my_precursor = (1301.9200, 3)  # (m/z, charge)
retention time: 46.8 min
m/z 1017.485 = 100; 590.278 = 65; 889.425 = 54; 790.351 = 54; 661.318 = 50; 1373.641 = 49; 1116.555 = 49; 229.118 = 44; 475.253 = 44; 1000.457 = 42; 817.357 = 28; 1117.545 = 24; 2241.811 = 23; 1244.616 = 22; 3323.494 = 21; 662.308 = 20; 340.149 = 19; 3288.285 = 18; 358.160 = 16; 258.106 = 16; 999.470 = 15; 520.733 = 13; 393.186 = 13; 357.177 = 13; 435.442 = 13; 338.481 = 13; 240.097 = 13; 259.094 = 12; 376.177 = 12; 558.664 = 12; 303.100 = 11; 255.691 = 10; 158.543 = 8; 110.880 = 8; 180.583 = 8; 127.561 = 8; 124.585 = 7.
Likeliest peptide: STEEQLEEQQQQEEEVEEVEVEQVQVEADAQEK at M+1
Confidence in the match: 85%
Protein match: BTB/POZ domain-containing protein KCTD17 (KCTD17, Q8N5Z5)
Species: Homo sapiens
Measured neutral mass: 3902.738 Da (M+1 peak)
Peak assignments:
475.25: y4
590.28: y5
661.32: y6
790.35: y7
889.43: y8
1017.49: y9
1116.56: y10
1244.62: y11
1373.64: y12
817.36: b7
999.47: y9-H2O
1000.46: y9-NH3
229.12: internal EV
240.10: internal EQ-H2O
258.11: internal EQ
259.09: internal EE
340.15: internal EEV-H2O
357.18: internal VEQ
358.16: internal EEV

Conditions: The sample under study is from Homo sapiens. The digestion used trypsin. Fragmentation was done with HCD.